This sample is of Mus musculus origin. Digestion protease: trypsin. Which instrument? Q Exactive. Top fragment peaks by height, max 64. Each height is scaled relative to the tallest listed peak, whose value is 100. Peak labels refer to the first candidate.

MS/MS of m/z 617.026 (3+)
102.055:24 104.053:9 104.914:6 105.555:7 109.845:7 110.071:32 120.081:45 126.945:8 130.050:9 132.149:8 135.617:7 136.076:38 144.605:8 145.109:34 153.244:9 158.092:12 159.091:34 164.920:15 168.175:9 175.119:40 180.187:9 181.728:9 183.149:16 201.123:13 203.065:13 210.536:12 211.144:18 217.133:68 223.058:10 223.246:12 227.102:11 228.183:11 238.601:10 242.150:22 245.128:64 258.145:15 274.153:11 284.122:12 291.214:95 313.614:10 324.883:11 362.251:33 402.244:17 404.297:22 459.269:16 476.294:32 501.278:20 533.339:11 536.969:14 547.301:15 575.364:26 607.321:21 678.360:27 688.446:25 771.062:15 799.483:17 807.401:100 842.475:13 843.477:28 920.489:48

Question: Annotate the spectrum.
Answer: 102.055 (imm E) | 120.081 (imm F) | 145.109 (intact tag) | 291.214 (y1) | 362.251 (y2) | 459.269 (y3-NH3) | 476.294 (y3) | 575.364 (y4) | 607.321 (b4) | 678.360 (b5) | 688.446 (y5) | 799.483 (y6-NH3) | 807.401 (b6) | 920.489 (b7)

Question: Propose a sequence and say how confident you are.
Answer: {"(itraq4)-FLSDAEIIQLVNAK(itraq4)": "very high, 99%"}

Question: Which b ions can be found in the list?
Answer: b4, b5, b6 and b7.

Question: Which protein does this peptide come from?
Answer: 3-hydroxy-3-methylglutaryl-coenzyme A reductase (Hmgcr, Q01237), residues 460 to 473.